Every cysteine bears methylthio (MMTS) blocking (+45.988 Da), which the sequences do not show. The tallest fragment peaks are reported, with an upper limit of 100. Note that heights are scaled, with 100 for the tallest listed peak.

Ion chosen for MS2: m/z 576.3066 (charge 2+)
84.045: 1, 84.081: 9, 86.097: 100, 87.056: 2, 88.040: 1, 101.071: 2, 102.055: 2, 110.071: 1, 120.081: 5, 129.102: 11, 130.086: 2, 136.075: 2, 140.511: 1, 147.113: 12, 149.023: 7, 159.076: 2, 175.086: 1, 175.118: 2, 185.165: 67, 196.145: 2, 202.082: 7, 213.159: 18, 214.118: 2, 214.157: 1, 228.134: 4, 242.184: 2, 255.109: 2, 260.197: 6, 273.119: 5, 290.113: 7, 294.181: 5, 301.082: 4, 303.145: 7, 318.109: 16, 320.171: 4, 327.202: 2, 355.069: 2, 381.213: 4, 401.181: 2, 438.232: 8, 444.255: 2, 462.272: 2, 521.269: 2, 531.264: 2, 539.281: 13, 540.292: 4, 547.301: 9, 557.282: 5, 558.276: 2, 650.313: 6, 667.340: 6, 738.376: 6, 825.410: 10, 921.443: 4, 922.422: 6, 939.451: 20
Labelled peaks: y1+ at 147.113, y2+ at 294.181, y3+ at 381.213, y4+ at 438.232, y5+ at 539.281, y6+ at 667.340, y7+ at 738.376, y8+ at 825.410, y9+ at 939.451, b2+ at 213.159, b3+ at 327.202, y1-H2O+ at 129.102, y1-NH3+ at 130.086, y5-H2O+ at 521.269, y6-NH3+ at 650.313, y9-H2O+ at 921.443, y9-NH3+ at 922.422, a2+ at 185.165, SA internal at 159.076, NS internal at 202.082, VN internal at 214.118, NSA-H2O internal at 255.109, NSA internal at 273.119, immonium Q-NH3 at 84.045, immonium K-NH3 at 84.081, immonium L/I at 86.097, immonium N at 87.056, immonium Q at 101.071, immonium F at 120.081
First choice: IVNSAQTGSFK [99%]
PTMs: none | Chemical formula: C50H82N14O17 | Calculated mass: 1150.5982 Da | Precursor mass error: +0.4 ppm | Share of listed intensity explained: 77% | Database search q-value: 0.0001 | Protein's organism: Homo sapiens | Measured neutral mass: 1150.599 Da | Residues whose order the peaks leave open: I1-V2

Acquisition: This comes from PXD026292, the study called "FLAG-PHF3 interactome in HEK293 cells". Derived from Homo sapiens. Sample conditions: strain: HEK293T; material: cells (anti-FLAG immunoprecipitate); treatment: empty vector control; time: 48 h after transfection; extract: glycine eluate, trypsin digest. The protease here was trypsin. Run on Q Exactive, fragmented with HCD.